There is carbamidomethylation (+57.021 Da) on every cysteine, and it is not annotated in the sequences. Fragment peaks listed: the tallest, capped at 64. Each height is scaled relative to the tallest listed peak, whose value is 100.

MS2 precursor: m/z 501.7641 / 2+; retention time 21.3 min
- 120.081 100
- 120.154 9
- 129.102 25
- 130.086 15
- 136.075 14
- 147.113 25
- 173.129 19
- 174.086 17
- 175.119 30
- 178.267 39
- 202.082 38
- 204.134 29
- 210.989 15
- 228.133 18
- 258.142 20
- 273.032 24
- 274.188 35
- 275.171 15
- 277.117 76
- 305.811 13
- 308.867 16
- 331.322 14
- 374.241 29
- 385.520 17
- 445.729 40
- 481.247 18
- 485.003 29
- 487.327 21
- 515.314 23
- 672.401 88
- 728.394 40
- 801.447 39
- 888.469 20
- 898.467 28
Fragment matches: {"129.102": "y1-H2O", "130.086": "y1-NH3", "147.113": "y1", "174.086": "a2", "202.082": "b2", "204.134": "y2", "228.133": "internal-GLG", "374.241": "y4", "487.327": "y5", "672.401": "y7", "801.447": "y8", "888.469": "y9"}
Putative IDs:
1. NSEGQLGLGK - 0.99
Modifications: none; Theoretical neutral mass: 1001.5142 Da; Error: -0.5 ppm; Backbone bonds with an ion: 7 of 9

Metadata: In terms of species, the sample is from Mus musculus. Sample conditions: material: liver; time: adult; extract: 80S ribosome (monosome) proteins. The sample was digested using trypsin. Peptides were fragmented with HCD and the spectra were recorded on Orbitrap Fusion Lumos.